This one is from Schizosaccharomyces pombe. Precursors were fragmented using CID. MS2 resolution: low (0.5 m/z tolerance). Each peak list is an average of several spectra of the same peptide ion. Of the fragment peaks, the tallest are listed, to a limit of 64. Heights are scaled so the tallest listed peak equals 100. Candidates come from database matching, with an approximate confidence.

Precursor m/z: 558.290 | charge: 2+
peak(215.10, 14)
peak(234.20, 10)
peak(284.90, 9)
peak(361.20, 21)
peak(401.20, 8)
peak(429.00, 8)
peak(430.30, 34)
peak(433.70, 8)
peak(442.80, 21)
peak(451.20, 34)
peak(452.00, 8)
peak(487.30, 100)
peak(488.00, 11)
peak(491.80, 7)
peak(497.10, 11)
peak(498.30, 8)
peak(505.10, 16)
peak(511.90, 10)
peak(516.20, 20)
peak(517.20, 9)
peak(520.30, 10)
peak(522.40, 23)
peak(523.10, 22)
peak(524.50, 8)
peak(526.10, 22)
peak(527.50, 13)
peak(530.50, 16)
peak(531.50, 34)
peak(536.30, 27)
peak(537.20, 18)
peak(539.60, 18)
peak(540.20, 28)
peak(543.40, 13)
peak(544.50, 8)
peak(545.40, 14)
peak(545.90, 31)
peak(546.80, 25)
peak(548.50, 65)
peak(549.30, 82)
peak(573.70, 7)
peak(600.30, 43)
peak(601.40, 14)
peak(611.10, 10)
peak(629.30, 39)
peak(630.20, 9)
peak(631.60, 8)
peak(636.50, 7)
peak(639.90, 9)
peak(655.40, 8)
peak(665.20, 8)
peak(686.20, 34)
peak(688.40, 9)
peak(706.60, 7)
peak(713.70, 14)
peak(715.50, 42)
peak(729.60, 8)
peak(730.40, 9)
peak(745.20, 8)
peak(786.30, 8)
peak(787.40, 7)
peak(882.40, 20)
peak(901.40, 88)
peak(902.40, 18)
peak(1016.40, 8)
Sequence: VDWDLGPVSK
Posterior probability: 0.99
Formula: C51H78N12O16 | Monoisotopic mass: 1114.5659 Da
Matched peaks: b2 = 215.10, y2 = 234.20, b3 = 401.20, y4 = 430.30, y8^2 = 451.20, y5 = 487.30, b4 = 516.20, b4 13C = 517.20, precursor-H2O^2 = 549.30, y6 = 600.30, y6 13C = 601.40, b5 = 629.30, b5 13C = 630.20, b6 = 686.20, y7 = 715.50, b8 = 882.40, y8 = 901.40, y8 13C = 902.40, y9 = 1016.40